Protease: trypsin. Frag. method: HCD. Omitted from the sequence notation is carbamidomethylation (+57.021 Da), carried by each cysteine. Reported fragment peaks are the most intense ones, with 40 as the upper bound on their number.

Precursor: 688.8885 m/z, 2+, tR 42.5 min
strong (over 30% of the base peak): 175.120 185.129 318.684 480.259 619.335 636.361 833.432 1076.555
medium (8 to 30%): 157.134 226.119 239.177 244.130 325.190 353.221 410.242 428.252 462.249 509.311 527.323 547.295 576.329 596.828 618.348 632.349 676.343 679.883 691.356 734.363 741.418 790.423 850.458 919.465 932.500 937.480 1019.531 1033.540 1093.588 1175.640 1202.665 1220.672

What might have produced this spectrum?
LAVGSVVDSAFRR [99%]

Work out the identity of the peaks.
636.361: y5 | 175.120: y1 | 185.129: b2 | 619.335: y5-17 | 833.432: y7-17 | 1076.555: y10-17 | 596.828: y11^2+ | 734.363: y6-17 | 157.134: a2 | 462.249: internal SAFR | 679.883: precursor-18^2+ | 410.242: b5-18 | 226.119: internal VGS-18 | 547.295: y10^2+ | 509.311: b6-18 | 1202.665: b12 | 932.500: y8-17 | 632.349: y12^2+ | 244.130: internal VGS | 741.418: b8 | 1019.531: y9-17 | 850.458: y7 | 618.348: y5-18 | 527.323: b6 | 428.252: b5 | 1093.588: y10

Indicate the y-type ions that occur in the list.
y1, y5, y7, y10, y11 and y12.